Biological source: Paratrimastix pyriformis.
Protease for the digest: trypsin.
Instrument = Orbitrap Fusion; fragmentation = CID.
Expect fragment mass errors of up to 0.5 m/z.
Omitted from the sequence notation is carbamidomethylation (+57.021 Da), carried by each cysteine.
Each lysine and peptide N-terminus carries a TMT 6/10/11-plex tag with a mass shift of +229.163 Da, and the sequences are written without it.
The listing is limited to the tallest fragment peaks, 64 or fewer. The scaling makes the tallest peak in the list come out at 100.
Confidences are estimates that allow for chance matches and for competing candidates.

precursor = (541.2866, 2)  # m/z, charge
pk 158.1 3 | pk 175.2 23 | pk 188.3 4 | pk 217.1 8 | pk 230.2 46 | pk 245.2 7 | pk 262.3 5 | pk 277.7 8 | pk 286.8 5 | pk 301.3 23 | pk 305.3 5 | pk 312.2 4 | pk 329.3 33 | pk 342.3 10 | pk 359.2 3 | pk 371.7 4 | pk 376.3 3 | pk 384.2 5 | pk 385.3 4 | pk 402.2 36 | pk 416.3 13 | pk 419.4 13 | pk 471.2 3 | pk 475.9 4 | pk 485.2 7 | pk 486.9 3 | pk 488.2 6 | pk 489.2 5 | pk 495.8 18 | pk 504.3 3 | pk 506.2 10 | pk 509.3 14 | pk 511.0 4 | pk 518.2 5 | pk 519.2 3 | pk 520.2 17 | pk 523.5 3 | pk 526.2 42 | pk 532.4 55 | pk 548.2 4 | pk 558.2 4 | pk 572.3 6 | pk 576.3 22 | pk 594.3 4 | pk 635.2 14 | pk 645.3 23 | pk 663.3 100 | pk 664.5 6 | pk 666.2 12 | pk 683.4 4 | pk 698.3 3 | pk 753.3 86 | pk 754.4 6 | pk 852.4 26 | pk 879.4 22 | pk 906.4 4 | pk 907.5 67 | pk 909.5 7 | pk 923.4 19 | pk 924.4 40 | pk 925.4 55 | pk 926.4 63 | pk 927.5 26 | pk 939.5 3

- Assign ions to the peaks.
  158.1 y1-NH3; 175.2 y1; 301.3 a1; 305.3 y2-NH3; 329.3 b1; 402.2 y3-NH3; 416.3 b2; 419.4 y3; 506.2 y4; 532.4 prec-H2O 2+; 576.3 b3; 645.3 b4-H2O; 663.3 b4; 664.5 b4 isotope; 666.2 y5; 753.3 y6; 754.4 y6 isotope; 907.5 b6

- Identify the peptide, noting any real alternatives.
  1) VSCSPFR	99%